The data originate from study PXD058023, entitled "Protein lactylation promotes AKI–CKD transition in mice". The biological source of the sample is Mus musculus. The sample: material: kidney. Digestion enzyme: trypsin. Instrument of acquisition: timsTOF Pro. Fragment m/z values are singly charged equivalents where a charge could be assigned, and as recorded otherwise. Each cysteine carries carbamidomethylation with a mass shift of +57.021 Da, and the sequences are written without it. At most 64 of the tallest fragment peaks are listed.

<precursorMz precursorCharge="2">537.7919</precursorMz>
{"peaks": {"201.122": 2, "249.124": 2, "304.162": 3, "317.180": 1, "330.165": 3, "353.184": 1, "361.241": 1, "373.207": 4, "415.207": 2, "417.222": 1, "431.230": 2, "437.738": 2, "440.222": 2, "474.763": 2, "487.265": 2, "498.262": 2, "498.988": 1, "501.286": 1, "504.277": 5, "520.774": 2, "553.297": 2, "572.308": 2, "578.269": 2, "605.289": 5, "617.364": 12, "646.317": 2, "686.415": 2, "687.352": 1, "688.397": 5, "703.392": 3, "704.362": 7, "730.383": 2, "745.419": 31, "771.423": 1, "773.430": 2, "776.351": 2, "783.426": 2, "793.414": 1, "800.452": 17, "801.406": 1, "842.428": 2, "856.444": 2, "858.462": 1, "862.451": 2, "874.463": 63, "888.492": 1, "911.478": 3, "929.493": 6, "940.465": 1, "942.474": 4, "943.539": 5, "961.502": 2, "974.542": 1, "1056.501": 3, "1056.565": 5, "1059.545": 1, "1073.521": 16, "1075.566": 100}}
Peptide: TVEGALK(+72.02)ER, 75% or another sequence or form, 25%
Precursor neutral mass: 1073.569 Da
Marked peaks:
- 304.16: y2
- 504.28: y3
- 617.36: y4
- 688.40: y5
- 745.42: y6
- 874.46: y7
- 437.74: y7 2+
- 487.27: y8 2+
- 201.12: b2
- 330.17: b3
- 771.42: b7
- 856.44: y7-H2O
- 553.30: b6-H2O